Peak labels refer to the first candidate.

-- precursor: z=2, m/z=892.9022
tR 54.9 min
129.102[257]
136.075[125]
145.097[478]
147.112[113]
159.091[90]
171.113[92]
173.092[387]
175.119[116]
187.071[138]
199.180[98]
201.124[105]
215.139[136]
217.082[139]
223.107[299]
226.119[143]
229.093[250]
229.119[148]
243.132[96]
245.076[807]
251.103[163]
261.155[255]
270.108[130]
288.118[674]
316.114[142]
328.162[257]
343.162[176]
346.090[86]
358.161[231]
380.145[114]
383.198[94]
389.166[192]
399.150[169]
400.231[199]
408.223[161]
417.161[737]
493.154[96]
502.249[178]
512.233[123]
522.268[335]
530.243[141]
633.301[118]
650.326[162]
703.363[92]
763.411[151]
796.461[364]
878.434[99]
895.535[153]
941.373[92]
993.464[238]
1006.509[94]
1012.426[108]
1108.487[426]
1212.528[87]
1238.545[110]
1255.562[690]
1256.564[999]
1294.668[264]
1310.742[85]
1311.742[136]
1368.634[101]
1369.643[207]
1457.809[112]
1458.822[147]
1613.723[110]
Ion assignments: 147.112 [y1]; 261.155 [y2]; 408.223 [y3]; 522.268 [y4]; 650.326 [y5]; 763.411 [y6]; 878.434 [y7]; 993.464 [y8]; 1108.487 [y9]; 1255.562 [y10]; 1368.634 [y11]; 173.092 [b2]; 288.118 [b3]; 417.161 [b4]; 530.243 [b5]; 129.102 [y1-H2O]; 633.301 [y5-NH3]; 270.108 [b3-H2O]; 399.150 [b4-H2O]; 512.233 [b5-H2O]; 145.097 [a2]; 389.166 [a4]; 502.249 [a5]; 187.071 [internal-AD]; 201.124 [internal-DL-CO]; 215.139 [internal-EI-CO]; 217.082 [internal-DE-CO]; 229.119 [internal-DL]; 243.132 [internal-EI]; 245.076 [internal-DE]; 316.114 [internal-ADE]; 346.090 [internal-DDD]; 358.161 [internal-DEI]; 493.154 [internal-FDDD]; 1256.564 [y10 isotope]
Sequence: TADEIFDDDLQNFNK (confidence 99%)
Modifications: none
Chemical formula: C77H113N19O30
Precursor mass error: -0.1 ppm
Intensity explained: 68%
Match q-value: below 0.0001
Order not shown by the fragments: T1-A2

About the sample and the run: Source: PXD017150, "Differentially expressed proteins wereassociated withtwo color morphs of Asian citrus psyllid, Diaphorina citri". The sample comes from Diaphorina citri. Protein digestion was performed with trypsin. The instrument was Q Exactive.